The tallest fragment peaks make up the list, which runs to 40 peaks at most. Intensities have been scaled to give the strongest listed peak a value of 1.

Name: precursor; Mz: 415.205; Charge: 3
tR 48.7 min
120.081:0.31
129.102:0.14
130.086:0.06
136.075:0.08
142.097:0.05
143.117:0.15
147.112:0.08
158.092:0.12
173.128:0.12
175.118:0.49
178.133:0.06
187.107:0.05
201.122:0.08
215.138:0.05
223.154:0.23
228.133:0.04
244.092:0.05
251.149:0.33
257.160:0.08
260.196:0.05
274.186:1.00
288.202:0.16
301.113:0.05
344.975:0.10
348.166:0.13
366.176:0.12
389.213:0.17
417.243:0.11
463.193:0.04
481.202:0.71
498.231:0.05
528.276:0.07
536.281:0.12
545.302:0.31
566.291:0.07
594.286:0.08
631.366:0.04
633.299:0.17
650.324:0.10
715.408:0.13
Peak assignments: 175.118 y1 +R; 274.186 y2 +V; 389.213 y3 +D; 536.281 y4 +F; 650.324 y5 +N; 251.149 b2 +HL; 366.176 b3 +D; 481.202 b4 +D; 594.286 b5 +I; 158.092 y1-NH3; 257.160 y2-NH3; 633.299 y5-NH3; 348.166 b3-H2O; 463.193 b4-H2O; 223.154 a2; 566.291 a5; 228.133 int IN; 120.081 Imm-F
Candidates:
- HLDDINFDVR | 99%
Chemical formula: C54H82N16O18
Monoisotopic mass: 1242.5993 Da
Neutral mass: 1242.593 Da
Stretches of unproven order: H1-L2

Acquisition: Organism: Mus musculus. Conditions of this sample: material: male germ cells; fraction: fraction 1. The sample was digested using trypsin. The peptide ions were fragmented by HCD; the mass spectrometer was Q Exactive HF.